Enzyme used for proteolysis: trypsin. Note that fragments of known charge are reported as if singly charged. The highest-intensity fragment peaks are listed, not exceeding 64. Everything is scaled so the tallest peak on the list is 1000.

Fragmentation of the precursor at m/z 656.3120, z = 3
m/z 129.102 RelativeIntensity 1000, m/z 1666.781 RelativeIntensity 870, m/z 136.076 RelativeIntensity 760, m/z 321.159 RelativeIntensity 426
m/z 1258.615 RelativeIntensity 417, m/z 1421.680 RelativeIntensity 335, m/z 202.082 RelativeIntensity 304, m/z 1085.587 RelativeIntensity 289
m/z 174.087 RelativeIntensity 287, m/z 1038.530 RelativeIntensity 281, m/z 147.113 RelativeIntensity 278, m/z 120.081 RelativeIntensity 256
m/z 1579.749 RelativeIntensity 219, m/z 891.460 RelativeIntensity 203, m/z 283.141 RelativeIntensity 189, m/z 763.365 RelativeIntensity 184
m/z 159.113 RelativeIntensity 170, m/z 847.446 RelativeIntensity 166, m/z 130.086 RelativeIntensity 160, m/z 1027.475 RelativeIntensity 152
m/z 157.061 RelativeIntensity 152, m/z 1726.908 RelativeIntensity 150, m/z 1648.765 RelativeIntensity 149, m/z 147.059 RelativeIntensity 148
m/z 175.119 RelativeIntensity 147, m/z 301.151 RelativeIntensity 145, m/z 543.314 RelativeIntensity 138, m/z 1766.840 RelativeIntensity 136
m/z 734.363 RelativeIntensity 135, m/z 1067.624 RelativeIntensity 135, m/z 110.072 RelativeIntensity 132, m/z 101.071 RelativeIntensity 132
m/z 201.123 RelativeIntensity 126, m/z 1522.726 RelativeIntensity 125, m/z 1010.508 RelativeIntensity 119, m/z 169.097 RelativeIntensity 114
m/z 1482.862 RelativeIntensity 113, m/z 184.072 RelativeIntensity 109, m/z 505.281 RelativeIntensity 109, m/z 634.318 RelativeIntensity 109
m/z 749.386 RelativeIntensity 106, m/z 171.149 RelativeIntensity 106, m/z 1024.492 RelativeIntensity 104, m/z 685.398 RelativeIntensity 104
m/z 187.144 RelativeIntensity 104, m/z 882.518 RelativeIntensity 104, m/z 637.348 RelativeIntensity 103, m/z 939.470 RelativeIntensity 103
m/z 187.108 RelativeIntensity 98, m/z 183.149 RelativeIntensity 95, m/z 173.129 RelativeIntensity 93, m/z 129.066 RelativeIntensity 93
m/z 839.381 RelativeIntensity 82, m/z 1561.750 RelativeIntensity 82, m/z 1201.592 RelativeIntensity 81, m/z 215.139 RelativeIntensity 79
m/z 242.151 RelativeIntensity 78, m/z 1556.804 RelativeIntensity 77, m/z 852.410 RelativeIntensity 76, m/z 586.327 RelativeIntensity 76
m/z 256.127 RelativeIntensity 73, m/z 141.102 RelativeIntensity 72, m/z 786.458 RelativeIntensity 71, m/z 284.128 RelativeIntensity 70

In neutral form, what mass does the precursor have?
1965.914 Da, which is the difference m/z − 1.00728 multiplied by 3.

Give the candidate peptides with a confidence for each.
NSVSGTYGYFKEEALC[+71.0371]K, very likely

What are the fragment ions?
120.081 imm F, 129.102 y1-H2O, 130.086 y1-NH3, 136.076 imm Y, 147.113 y1, 159.113 int(SV-CO), 169.097 int(SV-H2O), 174.087 a2, 184.072 b2-H2O, 187.108 int(SV), 202.082 b2, 283.141 b3-H2O, 284.128 b3-NH3, 301.151 b3, 321.159 y2, 505.281 y4, 634.318 y5, 763.365 y6, 891.460 y7, 1038.530 y8, 1201.592 y9, 1258.615 y10, 1421.680 y11, 1522.726 y12, 1561.750 y13-H2O, 1579.749 y13, 1648.765 y14-H2O, 1666.781 y14